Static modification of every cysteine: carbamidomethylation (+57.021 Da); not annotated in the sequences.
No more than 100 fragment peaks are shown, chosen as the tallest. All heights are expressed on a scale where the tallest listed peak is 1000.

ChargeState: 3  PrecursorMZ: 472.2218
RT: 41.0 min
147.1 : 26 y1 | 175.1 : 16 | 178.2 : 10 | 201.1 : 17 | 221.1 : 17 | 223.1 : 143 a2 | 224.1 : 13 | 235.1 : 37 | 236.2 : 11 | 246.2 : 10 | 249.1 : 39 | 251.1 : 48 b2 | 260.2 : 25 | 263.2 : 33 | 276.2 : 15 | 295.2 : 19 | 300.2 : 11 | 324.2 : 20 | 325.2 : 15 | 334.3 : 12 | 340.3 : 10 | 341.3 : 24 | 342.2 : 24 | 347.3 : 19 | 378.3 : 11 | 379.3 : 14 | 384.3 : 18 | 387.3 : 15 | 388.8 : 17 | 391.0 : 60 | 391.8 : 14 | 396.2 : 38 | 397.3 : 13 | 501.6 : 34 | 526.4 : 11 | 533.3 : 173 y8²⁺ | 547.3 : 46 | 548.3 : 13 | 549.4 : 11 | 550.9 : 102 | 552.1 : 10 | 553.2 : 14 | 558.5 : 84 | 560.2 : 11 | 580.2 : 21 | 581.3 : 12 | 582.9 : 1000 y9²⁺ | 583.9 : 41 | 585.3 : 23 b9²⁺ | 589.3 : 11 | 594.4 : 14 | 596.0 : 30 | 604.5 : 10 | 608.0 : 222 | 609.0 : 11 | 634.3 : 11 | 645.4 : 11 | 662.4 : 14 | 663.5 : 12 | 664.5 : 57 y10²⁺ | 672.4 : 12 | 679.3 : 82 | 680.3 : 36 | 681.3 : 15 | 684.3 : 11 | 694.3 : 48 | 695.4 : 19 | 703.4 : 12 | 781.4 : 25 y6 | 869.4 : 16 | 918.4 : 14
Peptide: SYVM(ox)HPYQM(ox)VK (99%)
Modified residues: oxidation on M4 and oxidation on M9; Molecular formula: C63H95N15O18S2; Error: +1.0 ppm; Intensity explained: 48%; Bonds covered: 6 of 10; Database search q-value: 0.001; Protein: Peptide chain release factor 2 (prfB, A0A1Z3N9J7); Organism: Bdellovibrio bacteriovorus

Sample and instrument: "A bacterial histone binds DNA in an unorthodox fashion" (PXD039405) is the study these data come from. Sample details: organism: Bdellovibrio bacteriovorus; material: cells; extract: sucrose gradient top fraction (soluble cytosolic proteins); method: LTQ Orbitrap Velos, CID, 120 min stepped gradient. Protein digestion was performed with trypsin. Fragmentation was carried out by CID. The fragment scans are low resolution (about ±0.5 m/z).